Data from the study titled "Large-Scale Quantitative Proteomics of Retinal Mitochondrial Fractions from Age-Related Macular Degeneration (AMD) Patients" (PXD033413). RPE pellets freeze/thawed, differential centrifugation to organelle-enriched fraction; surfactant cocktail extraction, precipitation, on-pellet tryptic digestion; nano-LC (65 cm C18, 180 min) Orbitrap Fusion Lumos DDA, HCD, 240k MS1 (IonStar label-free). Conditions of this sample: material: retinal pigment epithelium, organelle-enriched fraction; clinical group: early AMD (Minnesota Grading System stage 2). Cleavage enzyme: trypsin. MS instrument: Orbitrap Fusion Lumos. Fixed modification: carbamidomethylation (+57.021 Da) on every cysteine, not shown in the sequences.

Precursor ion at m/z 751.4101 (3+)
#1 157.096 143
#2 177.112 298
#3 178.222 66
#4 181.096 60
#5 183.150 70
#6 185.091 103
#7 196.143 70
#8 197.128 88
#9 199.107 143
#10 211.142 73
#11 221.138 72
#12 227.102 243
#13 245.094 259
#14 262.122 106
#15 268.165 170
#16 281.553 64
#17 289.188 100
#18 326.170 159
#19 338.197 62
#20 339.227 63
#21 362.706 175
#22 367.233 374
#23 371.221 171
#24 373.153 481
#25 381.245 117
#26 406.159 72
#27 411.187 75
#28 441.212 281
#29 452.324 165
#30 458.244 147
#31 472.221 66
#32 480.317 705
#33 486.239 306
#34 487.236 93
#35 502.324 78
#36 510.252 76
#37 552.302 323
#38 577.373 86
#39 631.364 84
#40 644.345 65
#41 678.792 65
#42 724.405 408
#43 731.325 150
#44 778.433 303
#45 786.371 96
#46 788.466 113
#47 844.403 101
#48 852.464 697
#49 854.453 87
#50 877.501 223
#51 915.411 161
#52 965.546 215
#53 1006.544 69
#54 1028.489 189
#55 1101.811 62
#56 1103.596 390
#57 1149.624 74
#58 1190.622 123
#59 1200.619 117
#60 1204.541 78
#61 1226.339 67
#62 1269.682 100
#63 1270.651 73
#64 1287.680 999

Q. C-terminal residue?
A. Lysine (K)

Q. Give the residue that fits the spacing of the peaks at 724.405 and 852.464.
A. A gap of 128.059 fits glutamine (Q), residue mass 128.059.

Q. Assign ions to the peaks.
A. y4 at 502.324 | y5 +E at 631.364 | y6 +F at 778.433 | y7 +V at 877.501 | y8 +E at 1006.544 | y9 +P at 1103.596 | y9^2 at 552.302 | y10 +S at 1190.622 | y11 +P at 1287.680 | y11^2 at 644.345 | b2 +IP at 211.142 | b3 +G at 268.165 | b4 +I at 381.245 | b5 +V at 480.317 | b6 +P at 577.373 | b7 +M(+15.99) at 724.405 | b8 +Q at 852.464 | b9 +I at 965.546 | b11 +PS at 1149.624 | y11-17 at 1270.651 | b8-64 at 788.466 | a2 at 183.150 | a5 at 452.324 | internal-PS-28 at 157.096 | internal-PS at 185.091 | internal-VP at 197.128 | internal-PE-28 at 199.107 | internal-PE at 227.102 | internal-PM(+15.99) at 245.094 | internal-PEV at 326.170 | internal-PGIV at 367.233 | internal-PM(+15.99)Q at 373.153 | internal-FEE at 406.159 | internal-PSPE at 411.187 | internal-VPM(+15.99)Q at 472.221 | internal-PM(+15.99)QI at 486.239 | internal-PSPEV at 510.252 | internal-PEVFEE at 731.325

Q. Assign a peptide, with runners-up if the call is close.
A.
1) IPGIVPM(+15.99)QIPSPEVFEELIK (confident, 98%)

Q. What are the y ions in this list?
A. y4, y5, y6, y7, y8, y9, y10 and y11.

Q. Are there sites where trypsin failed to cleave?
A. No missed sites.

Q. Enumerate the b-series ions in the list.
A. b2, b3, b4, b5, b6, b7, b8, b9 and b11.